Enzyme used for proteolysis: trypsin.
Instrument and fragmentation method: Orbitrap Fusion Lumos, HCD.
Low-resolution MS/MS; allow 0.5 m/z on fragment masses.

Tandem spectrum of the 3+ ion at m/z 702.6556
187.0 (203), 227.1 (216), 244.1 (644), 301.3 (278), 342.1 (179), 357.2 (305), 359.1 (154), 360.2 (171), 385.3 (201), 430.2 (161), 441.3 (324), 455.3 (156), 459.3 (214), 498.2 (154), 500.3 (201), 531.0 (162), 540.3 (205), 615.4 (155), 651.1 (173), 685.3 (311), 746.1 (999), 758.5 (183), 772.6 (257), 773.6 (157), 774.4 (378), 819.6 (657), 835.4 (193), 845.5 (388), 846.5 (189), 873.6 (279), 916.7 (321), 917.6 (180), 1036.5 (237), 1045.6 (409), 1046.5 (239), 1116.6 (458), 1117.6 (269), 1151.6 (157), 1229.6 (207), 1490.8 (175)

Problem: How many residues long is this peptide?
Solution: The peptide is 19 residues long.

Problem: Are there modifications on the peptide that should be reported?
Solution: No, none to report.

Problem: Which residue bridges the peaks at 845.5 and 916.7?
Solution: For a gap of 71.2, the match is alanine (A), with residue mass 71.0.

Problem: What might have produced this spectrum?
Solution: ADNFDNEALAEAAAYVHER (99%)

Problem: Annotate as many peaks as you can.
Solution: 187.0 = b(2)+, 301.3 = b(3)+, 430.2 = b(4)-H2O+, 441.3 = y(3)+, 540.3 = y(4)+, 615.4 = y(11)++, 651.1 = y(12)++, 772.6 = y(14)++, 774.4 = y(6)+, 845.5 = y(7)+, 846.5 = y(7)+ iso1, 916.7 = y(8)+, 917.6 = y(8)+ iso1, 1045.6 = y(9)+, 1046.5 = y(9)+ iso1, 1116.6 = y(10)+, 1117.6 = y(10)+ iso1, 1229.6 = y(11)+